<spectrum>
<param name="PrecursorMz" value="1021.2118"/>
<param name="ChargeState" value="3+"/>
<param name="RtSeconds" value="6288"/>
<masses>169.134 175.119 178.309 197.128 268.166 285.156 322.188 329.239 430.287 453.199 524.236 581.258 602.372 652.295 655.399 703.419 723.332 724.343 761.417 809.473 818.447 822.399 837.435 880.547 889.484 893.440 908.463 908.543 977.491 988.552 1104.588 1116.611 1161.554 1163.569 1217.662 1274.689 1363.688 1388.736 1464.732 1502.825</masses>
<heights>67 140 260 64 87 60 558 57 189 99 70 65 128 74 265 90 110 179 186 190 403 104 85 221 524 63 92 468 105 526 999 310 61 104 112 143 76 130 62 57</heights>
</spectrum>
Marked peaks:
175.119	y_1
322.188	y_2
724.343	y_6
837.435	y_7
908.463	y_8
1104.588	y_10
1388.736	y_13
602.372	b_4
703.419	b_5
818.447	b_6
889.484	b_7
988.552	b_8
1116.611	b_9
1217.662	b_10
1274.689	b_11
169.134	internal PV-CO
197.128	internal PV
268.166	internal GIP
285.156	internal LNG
Proposed peptide: [TMT6plex]-TTGLTDAVQTGTGQLNGIPVALGVMDFR (prob. 0.99)
Modifications: a TMT 6/10/11-plex tag on the N-terminus | Formula: C130[13C]4H222N35[15N]O43S | Calculated mass: 3060.6117 Da | Precursor mass error: +0.6 ppm | Share of listed intensity explained: 62% | Bond coverage: 15 of 27 | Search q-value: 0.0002 | Source protein: Acetyl-coenzyme A carboxylase carboxyl transferase subunit beta, chloroplastic (accD, P56765) | Residues: 303-330 | Organism: Arabidopsis thaliana | Observed mass: 3060.614 Da

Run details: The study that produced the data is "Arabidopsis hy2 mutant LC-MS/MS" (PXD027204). Material from Arabidopsis thaliana was analysed. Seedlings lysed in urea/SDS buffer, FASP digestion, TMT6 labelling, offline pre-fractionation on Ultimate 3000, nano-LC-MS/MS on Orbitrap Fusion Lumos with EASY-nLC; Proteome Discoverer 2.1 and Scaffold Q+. Sample details: strain: Col-4; material: seedlings; genotype: wild type; medium: half-strength Murashige and Skoog, 1% sucrose, agar; fraction: 5. The enzyme used for digestion was trypsin. Instrument and fragmentation method: Orbitrap Fusion Lumos, HCD.